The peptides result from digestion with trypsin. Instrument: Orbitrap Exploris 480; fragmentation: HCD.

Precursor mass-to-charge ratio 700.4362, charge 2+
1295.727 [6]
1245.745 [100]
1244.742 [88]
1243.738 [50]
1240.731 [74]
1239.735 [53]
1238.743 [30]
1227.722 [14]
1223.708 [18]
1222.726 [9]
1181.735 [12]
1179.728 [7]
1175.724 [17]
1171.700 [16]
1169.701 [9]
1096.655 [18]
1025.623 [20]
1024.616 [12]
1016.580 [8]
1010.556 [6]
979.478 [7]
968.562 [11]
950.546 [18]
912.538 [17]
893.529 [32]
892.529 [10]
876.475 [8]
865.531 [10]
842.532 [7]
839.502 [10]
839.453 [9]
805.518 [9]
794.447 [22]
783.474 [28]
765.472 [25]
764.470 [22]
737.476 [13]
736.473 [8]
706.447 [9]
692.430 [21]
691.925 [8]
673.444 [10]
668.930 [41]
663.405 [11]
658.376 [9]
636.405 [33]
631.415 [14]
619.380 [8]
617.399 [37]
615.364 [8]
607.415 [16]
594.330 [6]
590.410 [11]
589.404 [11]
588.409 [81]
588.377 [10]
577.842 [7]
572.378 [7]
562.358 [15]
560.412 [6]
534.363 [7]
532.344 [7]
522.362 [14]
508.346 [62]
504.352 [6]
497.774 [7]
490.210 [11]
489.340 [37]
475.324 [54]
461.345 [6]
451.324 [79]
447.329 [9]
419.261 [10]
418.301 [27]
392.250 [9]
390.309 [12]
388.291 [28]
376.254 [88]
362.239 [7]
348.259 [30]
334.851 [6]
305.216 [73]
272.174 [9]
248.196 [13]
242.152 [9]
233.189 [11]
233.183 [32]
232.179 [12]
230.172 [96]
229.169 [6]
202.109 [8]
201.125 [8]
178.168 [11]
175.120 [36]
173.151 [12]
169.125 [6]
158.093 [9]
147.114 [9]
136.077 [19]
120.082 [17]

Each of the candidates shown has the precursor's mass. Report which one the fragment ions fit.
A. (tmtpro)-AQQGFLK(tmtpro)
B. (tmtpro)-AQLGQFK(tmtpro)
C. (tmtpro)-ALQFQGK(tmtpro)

C, (tmtpro)-ALQFQGK(tmtpro). How many b and y ions match? 3 for A, 5 for B and 10 for C.

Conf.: confident, 99%
Fragment assignments:
120.082,imm(F)
305.216,cleaved tag
348.259,a(1)+
376.254,b(1)+
451.324,y(1)+
461.345,a(2)+
489.340,b(2)+
508.346,y(2)+
589.404,a(3)+
617.399,b(3)+
619.380,y(3)-NH3+
636.405,y(3)+
691.925,precursor-NH3++
736.473,a(4)+
764.470,b(4)+
783.474,y(4)+
892.529,b(5)+
1024.616,y(6)+